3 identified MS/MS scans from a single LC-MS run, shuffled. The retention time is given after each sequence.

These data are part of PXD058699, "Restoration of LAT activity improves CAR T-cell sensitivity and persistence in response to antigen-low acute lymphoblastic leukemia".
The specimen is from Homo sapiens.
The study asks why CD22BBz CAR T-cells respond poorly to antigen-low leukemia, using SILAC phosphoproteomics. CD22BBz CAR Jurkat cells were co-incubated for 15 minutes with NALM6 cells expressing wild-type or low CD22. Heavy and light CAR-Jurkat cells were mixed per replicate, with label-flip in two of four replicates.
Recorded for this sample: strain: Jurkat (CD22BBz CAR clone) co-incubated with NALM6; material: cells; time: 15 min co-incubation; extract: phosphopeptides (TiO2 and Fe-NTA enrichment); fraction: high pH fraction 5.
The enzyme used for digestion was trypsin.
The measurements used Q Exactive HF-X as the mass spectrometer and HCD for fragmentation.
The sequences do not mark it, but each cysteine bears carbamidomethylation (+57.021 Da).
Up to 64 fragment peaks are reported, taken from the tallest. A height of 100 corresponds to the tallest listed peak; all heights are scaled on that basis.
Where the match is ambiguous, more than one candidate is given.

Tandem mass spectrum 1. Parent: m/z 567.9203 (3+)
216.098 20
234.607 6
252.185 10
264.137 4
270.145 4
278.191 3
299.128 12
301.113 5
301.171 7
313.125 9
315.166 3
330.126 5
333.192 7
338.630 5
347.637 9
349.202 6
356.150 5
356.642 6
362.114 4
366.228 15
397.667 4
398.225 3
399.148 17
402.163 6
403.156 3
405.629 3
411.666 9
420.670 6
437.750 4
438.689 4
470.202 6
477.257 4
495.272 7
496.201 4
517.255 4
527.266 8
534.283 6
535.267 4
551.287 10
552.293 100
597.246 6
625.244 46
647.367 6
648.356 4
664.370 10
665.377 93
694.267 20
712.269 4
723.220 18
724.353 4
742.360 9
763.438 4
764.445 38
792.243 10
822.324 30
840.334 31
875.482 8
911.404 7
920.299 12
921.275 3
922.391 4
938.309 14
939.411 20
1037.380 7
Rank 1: S[Phospho]R[Label:13C(6)]S[Phospho]PESQVIGENTK[Label:2H(4)]
Reliability: firm
Other contenders: nothing close
Identified fragments:
216.098 20 internal SQ
234.607 6 unassigned
252.185 10 y2
264.137 4 unassigned
270.145 4 unassigned
278.191 3 unassigned
299.128 12 unassigned
301.113 5 internal GEN
301.171 7 unassigned
313.125 9 b5-H3PO4++
315.166 3 internal SQV
330.126 5 b2
333.192 7 y6++
338.630 5 unassigned
347.637 9 unassigned
349.202 6 y3-NH3
356.150 5 unassigned
356.642 6 b6-H3PO4++
362.114 4 b5++
366.228 15 y3
397.667 4 unassigned
398.225 3 unassigned
399.148 17 b3-H3PO4
402.163 6 internal GENT
403.156 3 unassigned
405.629 3 b6++
411.666 9 unassigned
420.670 6 b7-H3PO4++
437.750 4 y8-H2O++
438.689 4 unassigned
470.202 6 b8-H3PO4++
477.257 4 y4-H2O
495.272 7 y4
496.201 4 b4-H3PO4
517.255 4 unassigned
527.266 8 unassigned
534.283 6 y5-H2O
535.267 4 precursor-H3PO4+++
551.287 10 unassigned
552.293 100 y5
597.246 6 unassigned
625.244 46 b5-H3PO4
647.367 6 y6-H2O
648.356 4 y6-NH3
664.370 10 unassigned
665.377 93 y6
694.267 20 unassigned
712.269 4 b6-H3PO4
723.220 18 b5
724.353 4 unassigned
742.360 9 unassigned
763.438 4 unassigned
764.445 38 y7
792.243 10 b6-H2O
822.324 30 unassigned
840.334 31 b7-H3PO4
875.482 8 y8-NH3
911.404 7 unassigned
920.299 12 b7-H2O
921.275 3 unassigned
922.391 4 unassigned
938.309 14 b7
939.411 20 b8-H3PO4
1037.380 7 b8
RT: 40.9 min

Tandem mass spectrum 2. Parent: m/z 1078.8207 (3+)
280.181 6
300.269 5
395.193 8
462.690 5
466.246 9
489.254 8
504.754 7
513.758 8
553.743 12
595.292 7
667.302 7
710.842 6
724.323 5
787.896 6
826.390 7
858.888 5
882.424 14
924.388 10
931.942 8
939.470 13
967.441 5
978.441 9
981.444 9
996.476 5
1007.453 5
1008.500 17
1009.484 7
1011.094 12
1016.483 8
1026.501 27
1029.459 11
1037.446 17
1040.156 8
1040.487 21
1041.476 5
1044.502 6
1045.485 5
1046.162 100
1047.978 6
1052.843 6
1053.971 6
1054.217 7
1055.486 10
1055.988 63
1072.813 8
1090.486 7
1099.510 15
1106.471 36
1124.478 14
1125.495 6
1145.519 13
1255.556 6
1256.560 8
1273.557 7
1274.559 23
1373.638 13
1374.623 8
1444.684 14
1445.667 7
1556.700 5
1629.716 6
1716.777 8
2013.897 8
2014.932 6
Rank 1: R[Label:13C(6)]EQS[Phospho]HAEISPPAESGQAVEECK[Label:2H(4)]EEGEEK[Label:2H(4)]
Reliability: firm
Other contenders: nothing close
Identified fragments:
280.181 6 y2
300.269 5 unassigned
395.193 8 internal PPAE
462.690 5 b7++
466.246 9 y4
489.254 8 b4-H3PO4
504.754 7 unassigned
513.758 8 b9-H3PO4++
553.743 12 b9-H2O++
595.292 7 y5
667.302 7 unassigned
710.842 6 b13-H3PO4++
724.323 5 y6
787.896 6 unassigned
826.390 7 b7-H3PO4
858.888 5 y15++
882.424 14 b17-H3PO4++
924.388 10 unassigned
931.942 8 b18-H3PO4++
939.470 13 b8-H3PO4
967.441 5 unassigned
978.441 9 unassigned
981.444 9 unassigned
996.476 5 b19-H3PO4++
1007.453 5 y18++
1008.500 17 unassigned
1009.484 7 unassigned
1011.094 12 unassigned
1016.483 8 y8
1026.501 27 b9-H3PO4
1029.459 11 unassigned
1037.446 17 b8
1040.156 8 unassigned
1040.487 21 unassigned
1041.476 5 unassigned
1044.502 6 unassigned
1045.485 5 b19++
1046.162 100 precursor-H3PO4+++
1047.978 6 unassigned
1052.843 6 unassigned
1053.971 6 unassigned
1054.217 7 unassigned
1055.486 10 unassigned
1055.988 63 y19++
1072.813 8 precursor-H2O+++
1090.486 7 y20-H2O++
1099.510 15 y20++
1106.471 36 b9-H2O
1124.478 14 b9
1125.495 6 unassigned
1145.519 13 y9
1255.556 6 unassigned
1256.560 8 y10-H2O
1273.557 7 unassigned
1274.559 23 y10
1373.638 13 y11
1374.623 8 unassigned
1444.684 14 y12
1445.667 7 unassigned
1556.700 5 unassigned
1629.716 6 unassigned
1716.777 8 y15
2013.897 8 y18
2014.932 6 unassigned
RT: 39.8 min

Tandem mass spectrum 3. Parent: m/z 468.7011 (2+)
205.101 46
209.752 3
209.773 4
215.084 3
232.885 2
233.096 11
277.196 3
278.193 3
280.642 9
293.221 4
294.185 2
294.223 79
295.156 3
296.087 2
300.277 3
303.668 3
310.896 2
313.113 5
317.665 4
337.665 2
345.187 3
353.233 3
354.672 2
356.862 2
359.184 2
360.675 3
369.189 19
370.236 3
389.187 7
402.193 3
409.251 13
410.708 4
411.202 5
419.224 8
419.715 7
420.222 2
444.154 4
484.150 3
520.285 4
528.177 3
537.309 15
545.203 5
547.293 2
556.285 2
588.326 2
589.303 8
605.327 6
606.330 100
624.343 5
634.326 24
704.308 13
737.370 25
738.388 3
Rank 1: TMS[Phospho]QDLR[Label:13C(6)]
Reliability: firm
Other contenders: nothing close
Identified fragments:
205.101 46 a2
209.752 3 unassigned
209.773 4 unassigned
215.084 3 b2-H2O
232.885 2 unassigned
233.096 11 b2
277.196 3 y2-NH3
278.193 3 unassigned
280.642 9 unassigned
293.221 4 unassigned
294.185 2 unassigned
294.223 79 y2
295.156 3 unassigned
296.087 2 unassigned
300.277 3 unassigned
303.668 3 y5-H3PO4++
310.896 2 unassigned
313.113 5 unassigned
317.665 4 unassigned
337.665 2 unassigned
345.187 3 unassigned
353.233 3 unassigned
354.672 2 unassigned
356.862 2 unassigned
359.184 2 unassigned
360.675 3 unassigned
369.189 19 y6-H3PO4++
370.236 3 unassigned
389.187 7 unassigned
402.193 3 unassigned
409.251 13 y3
410.708 4 unassigned
411.202 5 unassigned
419.224 8 unassigned
419.715 7 precursor-H3PO4++
420.222 2 unassigned
444.154 4 unassigned
484.150 3 unassigned
520.285 4 y4-NH3
528.177 3 unassigned
537.309 15 y4
545.203 5 b5-H3PO4
547.293 2 unassigned
556.285 2 unassigned
588.326 2 unassigned
589.303 8 unassigned
605.327 6 unassigned
606.330 100 y5-H3PO4
624.343 5 unassigned
634.326 24 unassigned
704.308 13 y5
737.370 25 y6-H3PO4
738.388 3 unassigned
RT: 30.5 min